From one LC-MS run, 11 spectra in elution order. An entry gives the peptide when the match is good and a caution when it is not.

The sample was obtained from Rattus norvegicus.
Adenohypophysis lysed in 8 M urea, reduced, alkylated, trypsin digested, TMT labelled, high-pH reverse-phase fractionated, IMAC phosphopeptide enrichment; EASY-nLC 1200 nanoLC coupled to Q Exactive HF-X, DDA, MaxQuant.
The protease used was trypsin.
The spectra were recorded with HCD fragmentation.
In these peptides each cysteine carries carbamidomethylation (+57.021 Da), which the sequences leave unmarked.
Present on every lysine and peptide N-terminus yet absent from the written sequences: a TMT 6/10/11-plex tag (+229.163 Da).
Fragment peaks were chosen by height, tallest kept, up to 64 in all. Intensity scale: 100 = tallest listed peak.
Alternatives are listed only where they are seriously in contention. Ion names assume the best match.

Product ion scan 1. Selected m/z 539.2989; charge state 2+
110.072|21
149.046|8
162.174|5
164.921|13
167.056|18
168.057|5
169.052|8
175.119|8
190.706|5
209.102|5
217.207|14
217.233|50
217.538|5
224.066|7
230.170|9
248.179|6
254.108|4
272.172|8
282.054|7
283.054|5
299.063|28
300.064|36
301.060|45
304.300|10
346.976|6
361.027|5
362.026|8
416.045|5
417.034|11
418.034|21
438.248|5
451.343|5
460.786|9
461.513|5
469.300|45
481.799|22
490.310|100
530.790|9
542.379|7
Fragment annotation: none
Best candidate: not identified

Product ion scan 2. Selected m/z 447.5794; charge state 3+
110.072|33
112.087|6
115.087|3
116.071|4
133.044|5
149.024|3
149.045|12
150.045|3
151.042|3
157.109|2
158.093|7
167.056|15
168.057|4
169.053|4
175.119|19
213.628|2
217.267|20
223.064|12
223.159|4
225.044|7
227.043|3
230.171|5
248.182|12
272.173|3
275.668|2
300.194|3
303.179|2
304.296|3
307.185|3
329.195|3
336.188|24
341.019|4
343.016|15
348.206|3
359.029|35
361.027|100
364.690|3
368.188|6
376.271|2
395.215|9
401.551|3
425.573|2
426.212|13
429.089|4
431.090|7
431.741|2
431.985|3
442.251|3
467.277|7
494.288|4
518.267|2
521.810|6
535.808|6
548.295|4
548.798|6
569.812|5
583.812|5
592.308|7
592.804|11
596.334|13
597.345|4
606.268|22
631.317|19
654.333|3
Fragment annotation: none
Best candidate: unknown

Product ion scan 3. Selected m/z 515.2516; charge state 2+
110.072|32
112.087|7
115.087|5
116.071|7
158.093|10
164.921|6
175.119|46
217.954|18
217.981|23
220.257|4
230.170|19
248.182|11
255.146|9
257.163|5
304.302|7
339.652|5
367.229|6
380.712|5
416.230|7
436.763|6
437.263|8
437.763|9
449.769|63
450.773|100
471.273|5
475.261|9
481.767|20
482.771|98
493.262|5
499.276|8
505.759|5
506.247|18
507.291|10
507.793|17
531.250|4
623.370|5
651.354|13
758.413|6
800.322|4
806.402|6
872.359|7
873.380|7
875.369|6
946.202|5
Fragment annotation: none
Best candidate: not identified

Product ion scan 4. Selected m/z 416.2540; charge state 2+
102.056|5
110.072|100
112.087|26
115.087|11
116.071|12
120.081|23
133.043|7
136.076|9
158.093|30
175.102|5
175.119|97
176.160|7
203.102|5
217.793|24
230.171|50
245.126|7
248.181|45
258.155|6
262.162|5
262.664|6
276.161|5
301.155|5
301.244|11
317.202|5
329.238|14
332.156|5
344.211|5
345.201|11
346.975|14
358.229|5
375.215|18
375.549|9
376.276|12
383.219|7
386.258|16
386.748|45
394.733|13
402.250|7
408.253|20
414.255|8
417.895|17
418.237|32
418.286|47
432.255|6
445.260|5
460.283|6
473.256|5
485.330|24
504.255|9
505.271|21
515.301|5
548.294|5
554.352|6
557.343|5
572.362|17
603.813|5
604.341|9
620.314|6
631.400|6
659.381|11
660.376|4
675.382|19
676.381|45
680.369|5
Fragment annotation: none
Best candidate: unassigned

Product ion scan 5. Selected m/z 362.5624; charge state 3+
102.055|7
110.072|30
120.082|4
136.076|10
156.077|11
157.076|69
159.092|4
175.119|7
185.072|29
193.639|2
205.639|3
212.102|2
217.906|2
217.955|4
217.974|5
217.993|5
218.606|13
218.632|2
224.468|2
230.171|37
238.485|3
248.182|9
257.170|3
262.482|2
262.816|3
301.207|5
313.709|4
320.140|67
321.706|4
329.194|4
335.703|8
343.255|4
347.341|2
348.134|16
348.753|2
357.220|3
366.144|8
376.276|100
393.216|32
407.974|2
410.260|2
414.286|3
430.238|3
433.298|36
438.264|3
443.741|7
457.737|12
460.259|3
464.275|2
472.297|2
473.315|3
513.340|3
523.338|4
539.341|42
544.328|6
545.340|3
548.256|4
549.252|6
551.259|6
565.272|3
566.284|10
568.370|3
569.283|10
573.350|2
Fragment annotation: none
Best candidate: unknown

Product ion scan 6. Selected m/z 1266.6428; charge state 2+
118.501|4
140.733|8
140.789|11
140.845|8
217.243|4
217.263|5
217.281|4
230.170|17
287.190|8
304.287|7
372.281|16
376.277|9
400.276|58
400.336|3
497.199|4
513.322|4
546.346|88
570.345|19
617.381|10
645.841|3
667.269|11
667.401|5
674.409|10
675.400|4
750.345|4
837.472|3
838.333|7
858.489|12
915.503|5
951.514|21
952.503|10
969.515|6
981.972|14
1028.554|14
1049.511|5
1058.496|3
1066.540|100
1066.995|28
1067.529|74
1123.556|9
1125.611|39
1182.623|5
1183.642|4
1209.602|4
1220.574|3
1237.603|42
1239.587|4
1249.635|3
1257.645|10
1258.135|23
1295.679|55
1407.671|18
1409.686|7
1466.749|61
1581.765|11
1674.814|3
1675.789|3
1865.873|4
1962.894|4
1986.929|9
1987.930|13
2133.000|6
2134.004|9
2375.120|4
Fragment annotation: none
Best candidate: unassigned

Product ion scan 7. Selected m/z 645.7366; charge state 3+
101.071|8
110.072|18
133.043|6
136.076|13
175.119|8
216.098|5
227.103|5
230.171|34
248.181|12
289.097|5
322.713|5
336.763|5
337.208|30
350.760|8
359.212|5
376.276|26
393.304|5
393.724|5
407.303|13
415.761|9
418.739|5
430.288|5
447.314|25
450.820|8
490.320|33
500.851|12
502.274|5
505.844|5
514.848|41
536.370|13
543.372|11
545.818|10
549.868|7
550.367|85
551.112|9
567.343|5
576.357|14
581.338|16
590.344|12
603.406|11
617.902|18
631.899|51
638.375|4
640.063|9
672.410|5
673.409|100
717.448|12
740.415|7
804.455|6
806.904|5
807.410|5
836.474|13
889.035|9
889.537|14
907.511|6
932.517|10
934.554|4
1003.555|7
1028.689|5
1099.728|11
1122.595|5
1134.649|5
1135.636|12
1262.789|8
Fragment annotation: none
Best candidate: no reliable match

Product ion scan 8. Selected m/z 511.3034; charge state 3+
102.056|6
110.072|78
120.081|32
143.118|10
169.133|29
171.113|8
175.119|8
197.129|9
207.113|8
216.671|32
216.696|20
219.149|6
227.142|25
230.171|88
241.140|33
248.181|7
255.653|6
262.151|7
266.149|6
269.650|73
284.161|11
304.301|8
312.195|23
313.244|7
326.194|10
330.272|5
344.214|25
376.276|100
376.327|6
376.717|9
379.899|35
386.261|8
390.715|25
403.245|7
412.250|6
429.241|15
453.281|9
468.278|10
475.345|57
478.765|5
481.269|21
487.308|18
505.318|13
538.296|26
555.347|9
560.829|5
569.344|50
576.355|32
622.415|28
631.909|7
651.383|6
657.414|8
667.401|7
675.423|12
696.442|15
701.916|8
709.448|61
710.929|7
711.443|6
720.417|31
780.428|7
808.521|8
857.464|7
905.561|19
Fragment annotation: y1+ at 376.276, tag ion at 230.171, Imm-H at 110.072, y3+ at 576.355, Imm-F at 120.081, b4+ at 720.417, y2-H2O+ at 487.308, b5++ at 429.241, y2+ at 505.318, y4+ at 675.423, y4-H2O+ at 657.414, b5+ at 857.464, Imm-E at 102.056, b6++ at 478.765
Best candidate: LFTEHVAEK - leaning, 65%
Likely also present: NHGLEKPVSFVK (4+), giving y2+ at 475.345, b2+ at 481.269, b3+ at 538.296, y3+ at 622.415, y4+ at 709.448, y6+ at 905.561

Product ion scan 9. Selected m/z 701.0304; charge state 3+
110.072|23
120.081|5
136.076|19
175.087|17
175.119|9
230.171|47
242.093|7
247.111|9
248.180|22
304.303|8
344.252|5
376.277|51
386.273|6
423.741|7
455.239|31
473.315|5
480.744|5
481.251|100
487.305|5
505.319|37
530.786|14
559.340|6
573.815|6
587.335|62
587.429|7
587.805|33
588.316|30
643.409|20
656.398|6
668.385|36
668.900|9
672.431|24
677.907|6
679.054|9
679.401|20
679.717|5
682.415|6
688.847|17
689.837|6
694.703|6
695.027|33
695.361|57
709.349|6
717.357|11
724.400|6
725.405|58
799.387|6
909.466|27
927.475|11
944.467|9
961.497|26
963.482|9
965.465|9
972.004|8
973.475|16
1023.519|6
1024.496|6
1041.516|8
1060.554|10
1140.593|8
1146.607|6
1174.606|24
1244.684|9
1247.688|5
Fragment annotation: none
Best candidate: no confident match

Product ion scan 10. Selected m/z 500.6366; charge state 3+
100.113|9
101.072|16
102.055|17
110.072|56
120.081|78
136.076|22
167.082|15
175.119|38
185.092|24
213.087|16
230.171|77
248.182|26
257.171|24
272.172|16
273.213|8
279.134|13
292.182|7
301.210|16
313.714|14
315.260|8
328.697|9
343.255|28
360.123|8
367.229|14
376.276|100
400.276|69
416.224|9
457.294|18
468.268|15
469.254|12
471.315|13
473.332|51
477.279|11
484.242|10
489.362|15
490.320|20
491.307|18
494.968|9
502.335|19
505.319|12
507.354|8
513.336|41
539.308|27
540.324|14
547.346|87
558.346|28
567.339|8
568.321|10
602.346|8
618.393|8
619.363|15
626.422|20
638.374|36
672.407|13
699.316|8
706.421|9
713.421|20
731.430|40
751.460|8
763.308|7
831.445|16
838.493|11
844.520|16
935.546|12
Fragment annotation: none
Best candidate: no reliable match

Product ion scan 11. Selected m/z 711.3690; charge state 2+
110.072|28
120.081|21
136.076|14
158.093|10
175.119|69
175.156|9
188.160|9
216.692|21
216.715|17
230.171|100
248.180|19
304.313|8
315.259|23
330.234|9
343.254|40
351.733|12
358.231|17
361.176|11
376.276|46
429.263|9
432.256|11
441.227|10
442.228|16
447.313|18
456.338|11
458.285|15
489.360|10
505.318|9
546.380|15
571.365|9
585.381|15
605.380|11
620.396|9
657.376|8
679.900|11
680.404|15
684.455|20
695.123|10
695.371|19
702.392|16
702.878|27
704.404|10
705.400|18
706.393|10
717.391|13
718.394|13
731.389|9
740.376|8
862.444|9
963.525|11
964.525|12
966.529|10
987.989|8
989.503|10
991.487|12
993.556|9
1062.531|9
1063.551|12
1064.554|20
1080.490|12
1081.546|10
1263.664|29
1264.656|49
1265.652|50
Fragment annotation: none
Best candidate: no confident match